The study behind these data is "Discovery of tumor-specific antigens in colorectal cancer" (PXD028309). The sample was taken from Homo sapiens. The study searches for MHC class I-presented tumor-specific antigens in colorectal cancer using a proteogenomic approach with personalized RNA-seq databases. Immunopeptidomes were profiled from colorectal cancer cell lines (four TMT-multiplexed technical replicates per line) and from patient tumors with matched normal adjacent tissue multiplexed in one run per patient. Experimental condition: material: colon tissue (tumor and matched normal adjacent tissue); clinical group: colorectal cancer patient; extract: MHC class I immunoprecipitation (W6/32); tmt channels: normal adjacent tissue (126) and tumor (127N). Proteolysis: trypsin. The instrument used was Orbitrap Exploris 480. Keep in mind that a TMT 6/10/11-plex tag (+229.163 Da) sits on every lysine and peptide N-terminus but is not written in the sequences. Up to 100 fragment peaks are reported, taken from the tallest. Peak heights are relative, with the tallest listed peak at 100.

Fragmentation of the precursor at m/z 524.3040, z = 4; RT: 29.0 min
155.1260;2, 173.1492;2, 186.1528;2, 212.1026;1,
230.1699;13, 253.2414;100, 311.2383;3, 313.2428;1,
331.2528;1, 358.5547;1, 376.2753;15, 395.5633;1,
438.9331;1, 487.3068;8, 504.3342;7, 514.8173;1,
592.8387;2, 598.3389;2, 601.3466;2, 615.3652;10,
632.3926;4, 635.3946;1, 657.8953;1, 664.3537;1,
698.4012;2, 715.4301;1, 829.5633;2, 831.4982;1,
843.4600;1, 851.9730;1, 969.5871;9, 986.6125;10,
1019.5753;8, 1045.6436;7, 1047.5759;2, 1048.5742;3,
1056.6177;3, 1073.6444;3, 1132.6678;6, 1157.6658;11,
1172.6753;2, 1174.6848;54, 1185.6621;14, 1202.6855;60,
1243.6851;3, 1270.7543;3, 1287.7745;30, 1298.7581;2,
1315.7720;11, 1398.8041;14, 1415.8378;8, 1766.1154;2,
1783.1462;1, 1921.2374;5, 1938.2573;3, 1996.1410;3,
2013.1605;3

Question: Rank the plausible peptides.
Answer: KQRDSEIM(+15.99)QQK
Certainty: secure, 98%
Competing matches: -

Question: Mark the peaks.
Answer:
b6	1202.6855
a7	1287.7745
y1	376.2753
b8-64	1398.8041
b6-17	1185.6621
tag ion	230.1699
b7	1315.7720
y3-17	615.3652
b4	986.6125
b4-17	969.5871
y2-17	487.3068
a5	1045.6436
y2	504.3342
y3	632.3926
b5-17	1056.6177
b5	1073.6444
b6-18^2	592.8387
y4-64	715.4301
b5^3	358.5547